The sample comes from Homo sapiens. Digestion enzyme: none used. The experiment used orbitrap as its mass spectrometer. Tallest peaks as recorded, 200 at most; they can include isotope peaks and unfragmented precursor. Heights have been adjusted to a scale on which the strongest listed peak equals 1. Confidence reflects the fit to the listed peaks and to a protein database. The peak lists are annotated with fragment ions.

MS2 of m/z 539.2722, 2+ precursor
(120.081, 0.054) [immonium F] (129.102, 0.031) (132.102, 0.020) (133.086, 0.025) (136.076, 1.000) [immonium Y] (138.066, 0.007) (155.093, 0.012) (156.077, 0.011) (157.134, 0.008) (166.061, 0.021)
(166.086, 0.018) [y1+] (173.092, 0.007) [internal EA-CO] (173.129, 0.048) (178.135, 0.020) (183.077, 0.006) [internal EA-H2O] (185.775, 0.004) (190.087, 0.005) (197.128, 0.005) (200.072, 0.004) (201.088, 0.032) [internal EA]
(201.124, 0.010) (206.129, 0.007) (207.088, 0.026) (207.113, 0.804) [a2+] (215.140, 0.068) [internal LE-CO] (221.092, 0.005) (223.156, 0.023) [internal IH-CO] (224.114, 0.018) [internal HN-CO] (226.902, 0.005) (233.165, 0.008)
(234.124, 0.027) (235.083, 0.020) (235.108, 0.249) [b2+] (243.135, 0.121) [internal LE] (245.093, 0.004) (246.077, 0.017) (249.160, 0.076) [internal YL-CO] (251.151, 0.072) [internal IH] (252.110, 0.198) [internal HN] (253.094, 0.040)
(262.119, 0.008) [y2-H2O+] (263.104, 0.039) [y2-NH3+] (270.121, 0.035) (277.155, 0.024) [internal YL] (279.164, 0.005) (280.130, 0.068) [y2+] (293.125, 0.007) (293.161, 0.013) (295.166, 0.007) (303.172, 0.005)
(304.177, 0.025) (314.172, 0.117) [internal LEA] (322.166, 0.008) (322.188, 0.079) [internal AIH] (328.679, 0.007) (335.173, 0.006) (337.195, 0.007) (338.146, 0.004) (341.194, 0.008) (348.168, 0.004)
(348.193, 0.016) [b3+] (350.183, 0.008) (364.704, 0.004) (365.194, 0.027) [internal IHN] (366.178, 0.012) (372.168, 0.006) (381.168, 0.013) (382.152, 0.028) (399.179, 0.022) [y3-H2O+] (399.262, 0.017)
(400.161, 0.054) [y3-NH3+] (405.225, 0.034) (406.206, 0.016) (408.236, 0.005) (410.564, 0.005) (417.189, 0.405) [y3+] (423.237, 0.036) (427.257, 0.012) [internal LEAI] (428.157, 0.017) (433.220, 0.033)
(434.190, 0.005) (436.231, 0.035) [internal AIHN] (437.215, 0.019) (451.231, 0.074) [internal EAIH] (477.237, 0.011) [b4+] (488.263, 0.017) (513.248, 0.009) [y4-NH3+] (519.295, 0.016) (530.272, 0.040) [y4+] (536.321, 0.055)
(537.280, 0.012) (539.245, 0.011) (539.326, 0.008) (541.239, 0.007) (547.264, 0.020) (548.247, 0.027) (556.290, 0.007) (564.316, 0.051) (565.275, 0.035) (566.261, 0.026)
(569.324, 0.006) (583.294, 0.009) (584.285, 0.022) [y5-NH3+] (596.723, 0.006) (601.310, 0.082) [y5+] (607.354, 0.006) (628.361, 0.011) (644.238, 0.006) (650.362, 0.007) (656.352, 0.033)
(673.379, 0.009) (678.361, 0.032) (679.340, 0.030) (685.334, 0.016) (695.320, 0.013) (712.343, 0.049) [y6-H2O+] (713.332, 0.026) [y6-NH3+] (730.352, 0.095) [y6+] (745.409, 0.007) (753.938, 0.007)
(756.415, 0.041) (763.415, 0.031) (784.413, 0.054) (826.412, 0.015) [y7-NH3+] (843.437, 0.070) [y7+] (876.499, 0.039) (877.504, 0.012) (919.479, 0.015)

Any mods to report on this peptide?
No reportable modification.

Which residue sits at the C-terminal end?
Residue: phenylalanine (F).

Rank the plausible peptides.
AYLEAIHNF
Probability correct: 99%

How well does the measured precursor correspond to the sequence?
Theoretical m/z = 539.2718, thus error = +0.7 ppm.

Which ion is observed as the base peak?
It is immonium Y at m/z 136.076: the immonium ion of tyrosine.

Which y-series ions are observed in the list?
y1, y2, y3, y4, y5, y6 and y7.